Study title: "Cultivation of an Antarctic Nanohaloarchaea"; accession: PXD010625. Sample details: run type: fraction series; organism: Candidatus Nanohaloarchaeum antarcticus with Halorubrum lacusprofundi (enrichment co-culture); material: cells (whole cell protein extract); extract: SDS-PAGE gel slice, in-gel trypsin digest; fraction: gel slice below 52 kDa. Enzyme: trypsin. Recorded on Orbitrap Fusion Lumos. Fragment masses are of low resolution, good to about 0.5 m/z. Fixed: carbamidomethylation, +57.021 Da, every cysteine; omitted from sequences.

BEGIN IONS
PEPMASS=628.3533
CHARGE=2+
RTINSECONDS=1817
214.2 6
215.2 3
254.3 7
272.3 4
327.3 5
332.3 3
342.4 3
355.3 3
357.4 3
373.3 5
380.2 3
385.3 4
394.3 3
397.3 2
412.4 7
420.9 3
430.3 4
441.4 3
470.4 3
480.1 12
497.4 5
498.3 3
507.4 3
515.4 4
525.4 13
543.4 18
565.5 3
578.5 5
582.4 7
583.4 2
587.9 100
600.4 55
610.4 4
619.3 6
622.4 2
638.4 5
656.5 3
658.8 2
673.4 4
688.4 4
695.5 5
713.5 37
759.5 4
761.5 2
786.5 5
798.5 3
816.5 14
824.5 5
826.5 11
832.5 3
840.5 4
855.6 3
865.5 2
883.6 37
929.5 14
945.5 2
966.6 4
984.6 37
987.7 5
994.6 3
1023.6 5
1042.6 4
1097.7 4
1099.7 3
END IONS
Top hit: GTITGLIGPNGAGK
Confidence in the match: confident
Alternatives: n/a
Mods: none
Precursor mass error: -0.9 ppm
Explained intensity: 48%
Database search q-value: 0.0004
Measured neutral mass: 1254.692 Da
Fragment annotation: [(332.3, "y4"), (600.4, "y7"), (713.5, "y8"), (826.5, "y9"), (883.6, "y10"), (984.6, "y11"), (1097.7, "y12"), (272.3, "b3"), (373.3, "b4"), (430.3, "b5"), (656.5, "b7"), (582.4, "y7-H2O"), (865.5, "y10-H2O"), (966.6, "y11-H2O"), (254.3, "b3-H2O"), (355.3, "b4-H2O"), (525.4, "b6-H2O"), (638.4, "b7-H2O"), (515.4, "a6"), (543.4, "y6 or b6")]